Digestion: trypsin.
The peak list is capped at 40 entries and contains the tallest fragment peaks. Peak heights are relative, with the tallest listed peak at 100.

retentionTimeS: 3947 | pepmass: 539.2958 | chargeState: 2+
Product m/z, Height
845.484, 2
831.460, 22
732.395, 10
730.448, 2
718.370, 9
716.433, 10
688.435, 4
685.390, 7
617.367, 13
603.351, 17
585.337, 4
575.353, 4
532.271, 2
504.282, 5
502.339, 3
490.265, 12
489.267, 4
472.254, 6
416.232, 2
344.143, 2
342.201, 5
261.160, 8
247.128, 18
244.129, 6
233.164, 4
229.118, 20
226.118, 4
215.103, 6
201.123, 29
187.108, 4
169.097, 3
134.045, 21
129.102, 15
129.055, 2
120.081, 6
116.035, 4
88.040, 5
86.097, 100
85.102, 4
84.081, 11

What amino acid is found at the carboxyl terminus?
D = aspartate.

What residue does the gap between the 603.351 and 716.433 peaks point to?
The observed gap, 113.082, agrees with the residue mass of leucine or isoleucine (L/I), 113.084.

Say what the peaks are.
y1 +D	134.045
y2 +L	247.128
b2 +VD	215.103
b4 +KF	490.265
b5 +L	603.351
b6 +I	716.433
b7 +D	831.460
b7^2	416.232
y1-H2O	116.035
y2-H2O	229.118
y3-H2O	344.143
y7-H2O	845.484
b4-H2O	472.254
b5-H2O	585.337
a2	187.108
a5	575.353
a6	688.435
int(FL-CO)	233.164
int(DK)	244.129
int(FL)	261.160
int(LID)	342.201
int(FLID)	489.267
int(KFLI)	502.339
int(DKFL)	504.282
immonium K-NH3	84.081
immonium L/I	86.097
immonium D	88.040
immonium F	120.081

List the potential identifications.
* VDKFLIDLD, probability 99%